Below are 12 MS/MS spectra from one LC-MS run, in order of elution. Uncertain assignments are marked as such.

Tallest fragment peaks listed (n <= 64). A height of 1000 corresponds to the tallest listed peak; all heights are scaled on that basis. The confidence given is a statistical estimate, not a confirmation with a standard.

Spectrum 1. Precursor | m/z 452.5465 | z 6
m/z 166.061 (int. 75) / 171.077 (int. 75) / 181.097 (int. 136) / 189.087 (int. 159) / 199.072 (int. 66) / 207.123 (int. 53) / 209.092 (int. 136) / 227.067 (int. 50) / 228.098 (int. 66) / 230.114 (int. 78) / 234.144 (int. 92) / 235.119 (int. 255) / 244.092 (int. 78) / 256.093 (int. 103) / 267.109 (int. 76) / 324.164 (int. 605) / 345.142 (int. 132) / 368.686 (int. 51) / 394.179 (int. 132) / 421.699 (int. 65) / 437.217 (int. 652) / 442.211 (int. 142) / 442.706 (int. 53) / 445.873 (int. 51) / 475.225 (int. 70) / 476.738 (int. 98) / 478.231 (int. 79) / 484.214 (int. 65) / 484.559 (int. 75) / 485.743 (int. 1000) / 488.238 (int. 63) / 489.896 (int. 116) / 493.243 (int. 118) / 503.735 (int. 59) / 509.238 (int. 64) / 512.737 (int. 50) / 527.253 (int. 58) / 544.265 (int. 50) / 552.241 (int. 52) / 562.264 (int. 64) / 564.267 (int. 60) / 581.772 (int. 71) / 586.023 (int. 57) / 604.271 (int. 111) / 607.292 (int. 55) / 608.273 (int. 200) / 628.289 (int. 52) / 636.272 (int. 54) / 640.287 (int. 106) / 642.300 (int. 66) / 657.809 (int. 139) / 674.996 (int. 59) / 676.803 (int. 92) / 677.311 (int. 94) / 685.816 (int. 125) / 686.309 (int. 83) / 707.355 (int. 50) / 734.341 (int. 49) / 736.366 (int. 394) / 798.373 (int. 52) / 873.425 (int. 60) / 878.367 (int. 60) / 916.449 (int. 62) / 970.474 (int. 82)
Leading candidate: GSEPSTEHSQKEVTQDPHKDVC(+57.02)SK
Confidence in the match: 90%
Precursor mass error: +2.0 ppm | Share of listed intensity explained: 64%
Explained peaks:
y2 234.144
y3 394.179
y4 493.243
y5 608.273
y6 736.366
y6^2+ 368.686
y7 873.425
y7^2+ 437.217
y8 970.474
y8^2+ 485.743
y8^3+ 324.164
y10^2+ 607.292
y11^2+ 657.809
y17^3+ 674.996
y8-H2O^2+ 476.738
b3-H2O 256.093
b12-H2O^2+ 640.287
internal ST-H2O 171.077
internal ST 189.087
internal PH-CO 207.123
internal TQ 230.114
internal PH 235.119
internal QD 244.092
internal EH 267.109
internal TQD 345.142
internal PSTEH 552.241

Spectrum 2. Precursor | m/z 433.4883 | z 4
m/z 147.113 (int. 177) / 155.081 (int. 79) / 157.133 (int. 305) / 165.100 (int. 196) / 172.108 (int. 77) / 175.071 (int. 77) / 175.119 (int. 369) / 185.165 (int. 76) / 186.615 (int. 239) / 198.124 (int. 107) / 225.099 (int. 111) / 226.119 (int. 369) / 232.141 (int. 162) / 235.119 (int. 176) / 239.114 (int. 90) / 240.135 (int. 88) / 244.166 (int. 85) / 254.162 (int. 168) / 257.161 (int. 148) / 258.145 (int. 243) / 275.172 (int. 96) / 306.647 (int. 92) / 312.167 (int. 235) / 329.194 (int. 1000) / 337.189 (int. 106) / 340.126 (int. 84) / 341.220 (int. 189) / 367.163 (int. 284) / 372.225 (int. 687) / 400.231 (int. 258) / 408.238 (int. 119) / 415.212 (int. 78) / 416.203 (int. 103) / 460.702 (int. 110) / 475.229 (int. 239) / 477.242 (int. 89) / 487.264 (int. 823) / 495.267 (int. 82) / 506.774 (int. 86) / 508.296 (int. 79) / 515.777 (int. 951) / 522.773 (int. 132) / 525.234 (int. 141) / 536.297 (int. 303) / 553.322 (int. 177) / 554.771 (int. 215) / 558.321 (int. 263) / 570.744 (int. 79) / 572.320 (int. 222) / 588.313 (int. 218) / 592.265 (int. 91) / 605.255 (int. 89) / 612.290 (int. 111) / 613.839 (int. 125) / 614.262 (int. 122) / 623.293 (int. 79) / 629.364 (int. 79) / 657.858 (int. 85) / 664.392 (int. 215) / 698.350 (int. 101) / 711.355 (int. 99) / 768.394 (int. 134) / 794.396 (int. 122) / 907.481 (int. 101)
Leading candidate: RPPGQKPGPDLTSAPGR
Confidence in the match: 99%
Precursor mass error: +1.0 ppm | Share of listed intensity explained: 57%
Explained peaks:
y1 175.119
y2 232.141
y3 329.194
y3^2+ 165.100
y4 400.231
y5 487.264
y6 588.313
b2 254.162
b4 408.238
b5 536.297
b6 664.392
b10^2+ 515.777
b11^2+ 572.320
y3-NH3 312.167
y10-NH3^2+ 477.242
b7-H2O^2+ 372.225
b10-H2O^2+ 506.774
b12-H2O^2+ 613.839
internal PG 155.081
internal APG 226.119
internal QK 257.161
internal PGPD 367.163

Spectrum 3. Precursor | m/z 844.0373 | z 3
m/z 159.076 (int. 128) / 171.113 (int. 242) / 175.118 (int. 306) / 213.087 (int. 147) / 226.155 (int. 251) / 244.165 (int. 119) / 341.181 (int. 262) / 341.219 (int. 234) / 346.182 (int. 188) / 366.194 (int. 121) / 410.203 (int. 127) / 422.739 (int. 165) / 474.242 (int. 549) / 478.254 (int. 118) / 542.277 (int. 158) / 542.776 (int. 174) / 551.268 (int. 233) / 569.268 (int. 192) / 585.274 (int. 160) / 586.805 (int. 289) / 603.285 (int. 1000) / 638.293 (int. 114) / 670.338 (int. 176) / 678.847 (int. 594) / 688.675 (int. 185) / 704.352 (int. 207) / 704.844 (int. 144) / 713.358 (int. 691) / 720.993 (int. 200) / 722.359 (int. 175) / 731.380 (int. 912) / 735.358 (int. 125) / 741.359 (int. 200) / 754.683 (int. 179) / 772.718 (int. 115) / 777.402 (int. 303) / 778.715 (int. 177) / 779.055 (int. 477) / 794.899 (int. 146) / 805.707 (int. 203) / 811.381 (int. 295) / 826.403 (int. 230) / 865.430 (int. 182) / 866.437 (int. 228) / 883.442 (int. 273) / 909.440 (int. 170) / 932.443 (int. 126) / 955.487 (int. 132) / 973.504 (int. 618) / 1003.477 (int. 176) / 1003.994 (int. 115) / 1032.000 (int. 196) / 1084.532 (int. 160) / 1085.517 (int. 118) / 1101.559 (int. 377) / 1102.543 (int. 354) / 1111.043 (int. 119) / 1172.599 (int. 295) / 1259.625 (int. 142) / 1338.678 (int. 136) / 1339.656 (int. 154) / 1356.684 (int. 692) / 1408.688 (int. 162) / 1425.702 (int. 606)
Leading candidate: LGTGGGGS(+79.97)PDKS(+79.97)PSAQELKEQGNR
Confidence in the match: 75%
Close rivals: LGT(+79.97)GGGGSPDKS(+79.97)PSAQELKEQGNR (25%)
Same sequence; the site is what is uncertain.
Explained peaks for the leading candidate:
y1 175.118
y3 346.182
y4 474.242
y5 603.285
y6 731.380
y6^2+ 366.194
y7^2+ 422.739
y8 973.504
y9 1101.559
y10 1172.599
y10^2+ 586.805
y11 1259.625
y12 1356.684
y12^2+ 678.847
y14^2+ 826.403
y16^2+ 932.443
b2 171.113
y5-H2O 585.274
y6-H2O 713.358
y8-H2O 955.487
y8-H2O^2+ 478.254
y9-NH3 1084.532
y9-H2O^2+ 542.277
y9-NH3^2+ 542.776
y12-H2O 1338.678
y12-NH3 1339.656
y12-NH3^2+ 670.338
y13-H3PO4 1425.702
y14-H3PO4^2+ 777.402
y16-H3PO4^2+ 883.442
b8-H3PO4 569.268
b11-H3PO4 909.440
a3 244.165
precursor-H3PO4^3+ 811.381
internal GT 159.076
internal PD 213.087
internal PDK 341.181

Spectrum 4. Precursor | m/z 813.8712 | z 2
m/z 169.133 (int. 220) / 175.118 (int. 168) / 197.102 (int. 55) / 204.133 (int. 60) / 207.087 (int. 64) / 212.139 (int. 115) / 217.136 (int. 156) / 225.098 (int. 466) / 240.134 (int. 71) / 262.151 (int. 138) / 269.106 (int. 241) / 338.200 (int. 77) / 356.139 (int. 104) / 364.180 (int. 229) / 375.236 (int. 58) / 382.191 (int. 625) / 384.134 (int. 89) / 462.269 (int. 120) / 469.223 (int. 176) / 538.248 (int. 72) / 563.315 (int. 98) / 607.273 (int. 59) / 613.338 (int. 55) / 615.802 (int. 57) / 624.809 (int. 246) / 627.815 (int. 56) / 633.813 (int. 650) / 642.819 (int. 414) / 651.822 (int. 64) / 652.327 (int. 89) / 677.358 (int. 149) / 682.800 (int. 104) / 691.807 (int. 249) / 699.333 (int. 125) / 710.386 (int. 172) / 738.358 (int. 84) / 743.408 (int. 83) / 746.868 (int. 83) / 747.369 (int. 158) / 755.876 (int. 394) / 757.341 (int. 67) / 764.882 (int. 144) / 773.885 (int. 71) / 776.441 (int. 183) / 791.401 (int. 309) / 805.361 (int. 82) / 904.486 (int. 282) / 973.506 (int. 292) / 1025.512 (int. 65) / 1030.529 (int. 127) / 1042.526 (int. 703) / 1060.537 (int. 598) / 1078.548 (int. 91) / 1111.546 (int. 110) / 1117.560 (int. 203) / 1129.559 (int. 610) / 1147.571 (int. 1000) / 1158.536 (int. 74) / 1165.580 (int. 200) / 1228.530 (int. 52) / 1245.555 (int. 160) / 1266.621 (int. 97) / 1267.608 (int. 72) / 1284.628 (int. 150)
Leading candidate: LMHSSS(+79.97)LNNTSISR
Confidence in the match: 90%
Close rivals: LMHSS(+79.97)SLNNTSISR (5%)
Same sequence; the site is what is uncertain.
Precursor mass error: +2.8 ppm | Share of listed intensity explained: 56%
Explained peaks for the leading candidate:
y1 175.118
y2 262.151
y3 375.236
y4 462.269
y5 563.315
y6 677.358
y7 791.401
y8 904.486
y11 1245.555
y12^2+ 691.807
b3 382.191
b4 469.223
y9-H3PO4 973.506
y10-H3PO4 1060.537
y11-H3PO4 1147.571
y11-NH3 1228.530
y12-H3PO4 1284.628
y12-H3PO4^2+ 642.819
y12-H2O^2+ 682.800
b3-H2O 364.180
b5-H2O 538.248
b7-H3PO4 738.358
b12-H3PO4 1267.608
a2 217.136
precursor-H3PO4^2+ 764.882
precursor-NH3^2+ 805.361
internal HS-CO 197.102
internal HS-H2O 207.087
internal HS 225.098
internal MH 269.106
internal MHS 356.139

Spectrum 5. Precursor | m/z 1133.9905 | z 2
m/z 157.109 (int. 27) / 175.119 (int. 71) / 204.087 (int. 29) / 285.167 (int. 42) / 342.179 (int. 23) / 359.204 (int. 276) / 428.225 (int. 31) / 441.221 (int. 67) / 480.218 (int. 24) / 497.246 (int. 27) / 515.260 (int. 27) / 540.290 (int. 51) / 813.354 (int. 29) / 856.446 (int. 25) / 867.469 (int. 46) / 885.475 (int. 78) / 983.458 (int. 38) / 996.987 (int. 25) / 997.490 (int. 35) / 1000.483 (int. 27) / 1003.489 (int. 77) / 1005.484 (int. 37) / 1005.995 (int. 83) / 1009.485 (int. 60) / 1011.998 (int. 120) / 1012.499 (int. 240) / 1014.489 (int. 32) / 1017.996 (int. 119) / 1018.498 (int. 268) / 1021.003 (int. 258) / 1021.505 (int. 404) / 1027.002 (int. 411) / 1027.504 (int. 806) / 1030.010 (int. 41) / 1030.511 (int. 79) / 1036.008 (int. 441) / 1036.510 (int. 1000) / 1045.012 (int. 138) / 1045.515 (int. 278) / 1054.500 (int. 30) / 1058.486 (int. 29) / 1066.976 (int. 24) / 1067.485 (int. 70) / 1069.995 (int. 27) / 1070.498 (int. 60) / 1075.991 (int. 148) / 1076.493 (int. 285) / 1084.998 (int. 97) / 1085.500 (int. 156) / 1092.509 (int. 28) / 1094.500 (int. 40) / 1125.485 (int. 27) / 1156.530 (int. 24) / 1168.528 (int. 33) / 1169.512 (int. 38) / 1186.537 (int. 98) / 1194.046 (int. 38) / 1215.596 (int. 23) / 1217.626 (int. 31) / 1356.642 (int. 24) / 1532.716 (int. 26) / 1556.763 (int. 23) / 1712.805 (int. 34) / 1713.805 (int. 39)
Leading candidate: RQSS(+79.97)VTSQSQDVASLSS(+79.97)PSR
Confidence in the match: 45%
Close rivals: RQS(+79.97)SVTSQSQDVASLSS(+79.97)PSR (30%)
Same sequence; the site is what is uncertain.
Explained peaks for the leading candidate:
y1 175.119
y3 359.204
y7 813.354
y9 983.458
b2 285.167
y1-H2O 157.109
y3-NH3 342.179
y4-H3PO4 428.225
y5-H3PO4 515.260
y9-H3PO4 885.475
y12-H3PO4 1215.596
b4-H3PO4 441.221
b5-H3PO4 540.290
b11-H3PO4 1186.537
b13-H3PO4 1356.642
b15-H3PO4 1556.763
precursor-H3PO4^2+ 1084.998
precursor-NH3^2+ 1125.485
precursor-H3PO4^2+ M+1 1085.500

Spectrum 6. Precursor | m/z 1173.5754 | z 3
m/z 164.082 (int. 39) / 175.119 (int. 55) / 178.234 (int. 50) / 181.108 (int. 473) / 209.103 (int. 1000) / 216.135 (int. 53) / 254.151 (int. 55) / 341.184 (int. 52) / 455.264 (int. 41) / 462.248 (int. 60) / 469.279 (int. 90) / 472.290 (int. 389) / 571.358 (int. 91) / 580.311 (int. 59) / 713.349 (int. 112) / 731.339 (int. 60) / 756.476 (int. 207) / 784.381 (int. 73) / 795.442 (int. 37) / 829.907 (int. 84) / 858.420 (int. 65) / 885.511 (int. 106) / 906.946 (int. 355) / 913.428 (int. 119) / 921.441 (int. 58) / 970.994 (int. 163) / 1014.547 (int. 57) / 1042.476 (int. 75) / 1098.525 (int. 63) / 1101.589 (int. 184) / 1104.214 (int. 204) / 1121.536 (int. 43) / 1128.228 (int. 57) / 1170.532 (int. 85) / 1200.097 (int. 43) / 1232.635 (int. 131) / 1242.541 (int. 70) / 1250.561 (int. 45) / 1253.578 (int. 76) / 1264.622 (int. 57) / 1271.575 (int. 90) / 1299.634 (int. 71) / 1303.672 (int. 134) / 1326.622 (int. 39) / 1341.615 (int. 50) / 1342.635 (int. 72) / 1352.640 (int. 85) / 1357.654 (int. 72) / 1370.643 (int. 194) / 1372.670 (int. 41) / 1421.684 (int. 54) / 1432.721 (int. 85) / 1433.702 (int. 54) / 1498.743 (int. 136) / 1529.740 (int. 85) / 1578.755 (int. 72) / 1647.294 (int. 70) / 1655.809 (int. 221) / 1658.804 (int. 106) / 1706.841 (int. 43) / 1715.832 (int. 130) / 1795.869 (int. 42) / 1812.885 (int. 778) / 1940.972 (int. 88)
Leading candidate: HAPGVSKEDAEEQTVKPGPEEAMSEEGKVPLSR
Confidence in the match: 99%
Precursor mass error: +1.4 ppm | Share of listed intensity explained: 76%
Explained peaks:
y1 175.119
y4 472.290
y5 571.358
y7 756.476
y8 885.511
y9 1014.547
y10 1101.589
y11 1232.635
y12 1303.672
y13 1432.721
y15 1658.804
y15^2+ 829.907
y16 1715.832
y16^2+ 858.420
y17 1812.885
y17^2+ 906.946
y18 1940.972
y18^2+ 970.994
y24^2+ 1299.634
y26^2+ 1421.684
y31^2+ 1655.809
y31^3+ 1104.214
b2 209.103
b5 462.248
b9 921.441
b11 1121.536
b12 1250.561
b15 1578.755
b16 1706.841
y4-NH3 455.264
y17-NH3 1795.869
y31-NH3^2+ 1647.294
b14-H2O^2+ 731.339
a2 181.108
internal SK 216.135
internal PGV 254.151
internal PGVS 341.184
internal PGVSK 469.279

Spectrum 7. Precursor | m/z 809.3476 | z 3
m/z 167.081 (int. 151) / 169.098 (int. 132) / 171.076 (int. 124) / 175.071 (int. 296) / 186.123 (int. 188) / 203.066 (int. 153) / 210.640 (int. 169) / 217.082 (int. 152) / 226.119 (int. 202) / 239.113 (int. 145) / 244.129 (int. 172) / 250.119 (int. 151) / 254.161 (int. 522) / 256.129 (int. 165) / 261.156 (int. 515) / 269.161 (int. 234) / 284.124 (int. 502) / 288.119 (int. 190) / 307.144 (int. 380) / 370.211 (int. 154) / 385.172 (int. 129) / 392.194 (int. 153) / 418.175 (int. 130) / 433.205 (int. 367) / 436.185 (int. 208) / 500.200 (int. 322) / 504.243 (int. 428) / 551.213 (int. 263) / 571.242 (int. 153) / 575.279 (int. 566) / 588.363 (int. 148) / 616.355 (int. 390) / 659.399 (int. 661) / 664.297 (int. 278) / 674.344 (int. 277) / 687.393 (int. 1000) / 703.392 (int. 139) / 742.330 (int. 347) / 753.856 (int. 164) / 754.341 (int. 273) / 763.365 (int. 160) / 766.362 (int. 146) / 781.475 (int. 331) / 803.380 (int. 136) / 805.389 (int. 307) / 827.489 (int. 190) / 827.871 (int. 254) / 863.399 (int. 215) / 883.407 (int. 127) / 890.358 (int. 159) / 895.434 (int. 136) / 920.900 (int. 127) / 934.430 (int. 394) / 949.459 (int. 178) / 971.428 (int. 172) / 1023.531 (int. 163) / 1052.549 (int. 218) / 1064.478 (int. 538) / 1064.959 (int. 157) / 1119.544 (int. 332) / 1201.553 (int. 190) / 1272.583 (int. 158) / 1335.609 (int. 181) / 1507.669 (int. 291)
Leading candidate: DSPGETDAFGNSEGKEMVAAGDNK
Confidence in the match: 90%
Precursor mass error: -5.4 ppm | Share of listed intensity explained: 32%
Explained peaks:
y2 261.156
y4 433.205
y5 504.243
y6 575.279
y7 674.344
y8 805.389
y9 934.430
y11 1119.544
y13 1335.609
y15^2+ 753.856
b2 203.066
y2-NH3 244.129
a2 175.071
internal PGE 284.124
internal GET 288.119
internal PGET 385.172
internal PGETD 500.200

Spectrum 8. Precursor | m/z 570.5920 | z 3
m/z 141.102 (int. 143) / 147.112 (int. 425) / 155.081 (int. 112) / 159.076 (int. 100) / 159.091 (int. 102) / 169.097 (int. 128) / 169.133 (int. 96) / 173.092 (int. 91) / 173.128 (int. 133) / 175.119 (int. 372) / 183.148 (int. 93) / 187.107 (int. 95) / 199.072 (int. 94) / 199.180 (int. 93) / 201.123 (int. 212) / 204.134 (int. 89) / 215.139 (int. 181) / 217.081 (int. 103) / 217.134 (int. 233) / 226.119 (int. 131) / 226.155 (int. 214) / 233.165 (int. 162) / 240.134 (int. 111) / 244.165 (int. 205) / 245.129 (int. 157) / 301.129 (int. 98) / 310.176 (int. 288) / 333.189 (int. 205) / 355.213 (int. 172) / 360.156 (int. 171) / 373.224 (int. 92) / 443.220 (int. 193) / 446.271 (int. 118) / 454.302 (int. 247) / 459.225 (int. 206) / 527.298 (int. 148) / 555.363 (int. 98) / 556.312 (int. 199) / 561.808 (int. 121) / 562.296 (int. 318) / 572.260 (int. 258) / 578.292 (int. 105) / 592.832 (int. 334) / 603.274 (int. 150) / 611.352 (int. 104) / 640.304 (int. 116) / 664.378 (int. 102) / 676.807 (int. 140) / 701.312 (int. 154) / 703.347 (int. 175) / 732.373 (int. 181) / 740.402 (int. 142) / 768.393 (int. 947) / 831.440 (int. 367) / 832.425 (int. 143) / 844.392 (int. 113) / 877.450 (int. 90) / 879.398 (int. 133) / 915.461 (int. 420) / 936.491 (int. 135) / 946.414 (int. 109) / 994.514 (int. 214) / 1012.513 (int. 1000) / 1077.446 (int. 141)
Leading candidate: EDIFKDNFEEMHR
Confidence in the match: 90%
Precursor mass error: +1.5 ppm | Share of listed intensity explained: 13%
Explained peaks:
y1 175.119
y3 443.220
y4 572.260
y5 701.312
y8 1077.446
y9^2+ 603.274
y10^2+ 676.807
b7-H2O 844.392
a2 217.081
Probably mixed in: KPFPDFVYK, charge 2, m/z 570.81; its peaks: y1 147.112, b2 226.155, y2 310.176, b3 373.224, y4 556.312, b6 732.373, y6 768.393, b7 831.440, y7 915.461, y8 1012.513

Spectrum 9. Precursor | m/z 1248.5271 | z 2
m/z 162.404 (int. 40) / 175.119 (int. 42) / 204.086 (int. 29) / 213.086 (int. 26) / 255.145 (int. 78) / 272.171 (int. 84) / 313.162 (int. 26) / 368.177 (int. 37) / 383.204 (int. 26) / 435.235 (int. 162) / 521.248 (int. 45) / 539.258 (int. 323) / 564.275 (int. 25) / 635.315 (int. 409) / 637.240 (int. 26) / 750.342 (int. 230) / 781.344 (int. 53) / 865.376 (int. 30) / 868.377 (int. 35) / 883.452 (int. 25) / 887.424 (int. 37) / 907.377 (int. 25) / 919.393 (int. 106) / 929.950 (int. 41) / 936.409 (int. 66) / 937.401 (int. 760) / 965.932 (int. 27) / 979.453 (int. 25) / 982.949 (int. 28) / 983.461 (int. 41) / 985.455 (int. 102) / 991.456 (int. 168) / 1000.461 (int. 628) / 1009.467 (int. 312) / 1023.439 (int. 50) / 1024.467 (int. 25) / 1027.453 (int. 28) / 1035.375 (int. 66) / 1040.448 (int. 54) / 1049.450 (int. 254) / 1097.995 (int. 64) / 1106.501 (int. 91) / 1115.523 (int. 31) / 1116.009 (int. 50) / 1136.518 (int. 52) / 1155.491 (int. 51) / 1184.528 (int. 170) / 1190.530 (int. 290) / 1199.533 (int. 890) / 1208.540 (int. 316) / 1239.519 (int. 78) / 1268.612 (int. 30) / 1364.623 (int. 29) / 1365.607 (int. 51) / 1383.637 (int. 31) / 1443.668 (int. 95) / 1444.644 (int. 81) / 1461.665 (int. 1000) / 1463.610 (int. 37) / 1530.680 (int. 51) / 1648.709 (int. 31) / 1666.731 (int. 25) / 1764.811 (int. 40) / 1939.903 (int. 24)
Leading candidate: GEPDPERSS(+79.97)PPMLSADDAEYPR
Confidence in the match: 99%
Precursor mass error: +3.4 ppm | Share of listed intensity explained: 69%
Explained peaks:
y1 175.119
y2 272.171
y3 435.235
y4 564.275
y5 635.315
y6 750.342
y7 865.376
y8 936.409
y9 1023.439
y10 1136.518
y12 1364.623
y13 1461.665
y18^2+ 1049.450
y20^2+ 1155.491
b7 781.344
b8 868.377
b9 1035.375
y2-NH3 255.145
y8-NH3 919.393
y13-H2O 1443.668
y13-NH3 1444.644
y14-H3PO4 1530.680
y16-H3PO4^2+ 887.424
y18-H3PO4^2+ 1000.461
y18-H2O^2+ 1040.448
y20-H3PO4^2+ 1106.501
b9-H3PO4 937.401
b16-H3PO4 1648.709
precursor-H3PO4^2+ 1199.533
precursor-H2O^2+ 1239.519
internal PD 213.086
internal PER 383.204

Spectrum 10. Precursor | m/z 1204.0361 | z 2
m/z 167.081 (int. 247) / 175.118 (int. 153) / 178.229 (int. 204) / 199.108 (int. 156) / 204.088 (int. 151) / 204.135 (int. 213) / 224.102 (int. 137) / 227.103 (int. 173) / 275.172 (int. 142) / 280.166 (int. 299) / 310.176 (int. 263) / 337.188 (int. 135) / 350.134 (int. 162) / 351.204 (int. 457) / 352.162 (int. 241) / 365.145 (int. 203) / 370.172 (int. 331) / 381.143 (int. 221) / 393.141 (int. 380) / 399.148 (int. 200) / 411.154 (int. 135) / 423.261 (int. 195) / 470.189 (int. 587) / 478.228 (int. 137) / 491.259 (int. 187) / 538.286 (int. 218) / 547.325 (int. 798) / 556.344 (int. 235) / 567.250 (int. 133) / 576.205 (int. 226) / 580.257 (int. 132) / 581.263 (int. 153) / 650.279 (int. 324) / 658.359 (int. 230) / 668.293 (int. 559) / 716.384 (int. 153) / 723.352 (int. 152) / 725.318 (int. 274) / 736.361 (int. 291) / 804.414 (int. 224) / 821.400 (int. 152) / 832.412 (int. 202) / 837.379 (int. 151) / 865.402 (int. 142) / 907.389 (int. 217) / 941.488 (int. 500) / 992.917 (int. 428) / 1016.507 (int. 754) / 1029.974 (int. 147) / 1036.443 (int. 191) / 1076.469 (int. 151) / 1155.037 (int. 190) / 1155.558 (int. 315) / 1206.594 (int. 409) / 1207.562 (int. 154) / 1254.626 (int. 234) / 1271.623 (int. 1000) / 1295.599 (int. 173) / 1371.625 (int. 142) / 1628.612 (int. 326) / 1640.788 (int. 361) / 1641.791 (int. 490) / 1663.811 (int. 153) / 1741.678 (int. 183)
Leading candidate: AYDATTHFETTC(+57.02)DDIKDIYK
Confidence in the match: 90%
Precursor mass error: -4.5 ppm | Share of listed intensity explained: 14%
Explained peaks:
y2 310.176
y3 423.261
y4 538.286
y11 1371.625
b3 350.134
b8 907.389
b9 1036.443
b14 1628.612
b15 1741.678
b17^2+ 992.917

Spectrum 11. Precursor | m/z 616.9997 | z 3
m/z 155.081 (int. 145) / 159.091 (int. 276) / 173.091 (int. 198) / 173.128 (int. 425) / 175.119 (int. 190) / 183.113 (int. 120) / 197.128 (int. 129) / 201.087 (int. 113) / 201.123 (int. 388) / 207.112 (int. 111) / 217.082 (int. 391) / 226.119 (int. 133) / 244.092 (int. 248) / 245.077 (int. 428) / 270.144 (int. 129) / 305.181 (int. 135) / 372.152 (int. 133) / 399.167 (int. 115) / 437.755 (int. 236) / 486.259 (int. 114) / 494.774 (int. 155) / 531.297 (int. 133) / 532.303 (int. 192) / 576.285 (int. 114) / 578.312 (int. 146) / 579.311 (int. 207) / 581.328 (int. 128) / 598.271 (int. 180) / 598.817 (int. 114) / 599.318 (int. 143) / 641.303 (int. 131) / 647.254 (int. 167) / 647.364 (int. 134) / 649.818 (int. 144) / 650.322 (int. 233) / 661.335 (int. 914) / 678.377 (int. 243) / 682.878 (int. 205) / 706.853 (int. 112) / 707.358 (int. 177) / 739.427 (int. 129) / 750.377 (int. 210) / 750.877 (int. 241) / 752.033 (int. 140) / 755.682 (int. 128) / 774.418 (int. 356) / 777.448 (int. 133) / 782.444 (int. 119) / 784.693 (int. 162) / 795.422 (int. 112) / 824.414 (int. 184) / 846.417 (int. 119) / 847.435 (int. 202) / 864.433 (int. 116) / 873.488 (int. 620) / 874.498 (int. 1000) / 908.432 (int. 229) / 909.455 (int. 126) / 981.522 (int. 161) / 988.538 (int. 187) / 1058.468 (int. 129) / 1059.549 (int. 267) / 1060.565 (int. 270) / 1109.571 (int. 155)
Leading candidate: DQQLAALQQEHLDVIK
Confidence in the match: 90%
Precursor mass error: +1.7 ppm | Share of listed intensity explained: 7%
Explained peaks:
y8 981.522
y11^2+ 647.364
y12^2+ 682.878
y13^2+ 739.427
b2 244.092
b3 372.152

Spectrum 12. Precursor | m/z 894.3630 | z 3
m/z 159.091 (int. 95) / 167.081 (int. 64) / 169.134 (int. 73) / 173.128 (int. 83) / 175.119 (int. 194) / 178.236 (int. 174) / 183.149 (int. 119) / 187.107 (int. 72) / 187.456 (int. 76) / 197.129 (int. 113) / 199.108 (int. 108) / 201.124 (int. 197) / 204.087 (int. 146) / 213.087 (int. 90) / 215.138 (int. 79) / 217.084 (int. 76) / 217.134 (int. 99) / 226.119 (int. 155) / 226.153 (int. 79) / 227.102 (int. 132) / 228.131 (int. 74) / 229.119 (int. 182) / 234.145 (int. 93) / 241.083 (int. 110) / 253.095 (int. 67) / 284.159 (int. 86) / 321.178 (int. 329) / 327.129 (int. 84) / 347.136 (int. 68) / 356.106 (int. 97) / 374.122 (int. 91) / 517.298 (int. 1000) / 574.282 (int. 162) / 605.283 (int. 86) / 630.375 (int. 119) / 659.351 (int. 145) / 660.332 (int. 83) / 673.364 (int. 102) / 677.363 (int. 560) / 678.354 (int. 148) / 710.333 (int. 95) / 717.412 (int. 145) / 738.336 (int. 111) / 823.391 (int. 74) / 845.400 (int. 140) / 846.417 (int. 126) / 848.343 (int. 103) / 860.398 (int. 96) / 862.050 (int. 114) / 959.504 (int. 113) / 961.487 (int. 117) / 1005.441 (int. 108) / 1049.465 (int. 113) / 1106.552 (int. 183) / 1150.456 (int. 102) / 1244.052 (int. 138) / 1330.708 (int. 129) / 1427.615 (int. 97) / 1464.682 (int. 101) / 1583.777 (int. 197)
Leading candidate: VEEEDTGDPFGFDS(+79.97)DDESLPVSSK
Confidence in the match: 75%
Close rivals: VEEEDT(+79.97)GDPFGFDSDDESLPVSSK (10%)
Same sequence; the site is what is uncertain.
Explained peaks for the leading candidate:
y2 234.145
y3 321.178
y5 517.298
y6 630.375
y7 717.412
y9 961.487
b2 229.119
a2 201.124
internal PVS 284.159
internal EED-H2O 356.106
internal EED 374.122

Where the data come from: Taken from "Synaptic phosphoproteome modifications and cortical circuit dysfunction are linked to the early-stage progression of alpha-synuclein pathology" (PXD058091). Organism: Mus musculus. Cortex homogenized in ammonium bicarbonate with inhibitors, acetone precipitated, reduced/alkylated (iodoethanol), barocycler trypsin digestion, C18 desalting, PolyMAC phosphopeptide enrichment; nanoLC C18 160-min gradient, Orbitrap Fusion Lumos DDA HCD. enzyme=trypsin. Instrument: Orbitrap Fusion Lumos (fragmentation by HCD).